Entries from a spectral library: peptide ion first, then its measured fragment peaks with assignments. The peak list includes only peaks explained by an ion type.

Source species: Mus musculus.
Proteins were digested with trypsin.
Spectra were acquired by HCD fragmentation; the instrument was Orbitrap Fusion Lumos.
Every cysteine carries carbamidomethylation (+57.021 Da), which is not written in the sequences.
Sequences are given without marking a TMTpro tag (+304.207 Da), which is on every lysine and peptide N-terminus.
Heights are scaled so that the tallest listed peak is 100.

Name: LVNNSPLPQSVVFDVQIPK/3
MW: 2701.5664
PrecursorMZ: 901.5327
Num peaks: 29
101.0708 3 immonium Q
120.0807 4 immonium F
187.1077 3 SV internal
226.1188 19 PQ internal
228.1343 5 VQ internal
263.1024 3 FD internal
295.1404 21 PQS-H2O internal
305.2148 10 cleaved tag
313.1511 9 PQS internal
343.1623 3 DVQ internal
362.1709 5 VFD internal
412.2193 6 NSPL internal
418.2983 6 b1
451.3200 19 y1
511.2884 4 PQSVV internal
517.3679 8 b2
548.3732 100 y2
631.4102 5 b3
661.4564 14 y3
745.4547 7 b4
772.4888 4 y4-NH3
789.5184 5 y4
804.4921 5 a5
814.4785 7 b5-H2O
832.4854 28 b5
911.5302 4 b6-H2O
1014.6276 11 a7
1025.5979 6 b7-NH3
1042.6227 76 b7
Estimated probability: 0.99

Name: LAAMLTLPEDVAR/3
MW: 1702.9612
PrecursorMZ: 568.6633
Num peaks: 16
104.0528 22 immonium M
175.1190 17 y1
183.1495 11 LP-CO internal
211.1444 19 LP internal
342.1296 14 PED internal
343.6781 26 y6 2+
345.2245 18 y3
418.3000 28 b1
489.3383 24 b2
560.3740 83 b3
686.3490 100 y6
691.4141 64 b4
804.4998 12 b5
887.5361 30 b6-H2O
900.4812 15 y8
901.4789 15 y8 M+1
Estimated probability: 0.99

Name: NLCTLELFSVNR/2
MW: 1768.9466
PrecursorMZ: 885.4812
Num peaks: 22
120.0809 55 immonium F
158.0923 19 y1-NH3
175.1190 100 y1
272.1357 38 y2-NH3
305.2146 43 cleaved tag
419.2580 90 b1
475.2628 28 y4
504.3472 20 a2
532.3405 33 b2
622.3312 23 y5
692.3672 27 b3
735.4148 68 y6
793.4213 33 b4
864.4602 25 y7
906.5020 23 b5
977.5419 23 y8
1035.5459 57 b6
1036.5511 64 b6 M+1
1078.5940 22 y9
1148.6305 26 b7
1149.6289 29 b7 M+1
1238.6183 22 y10
Estimated probability: 0.99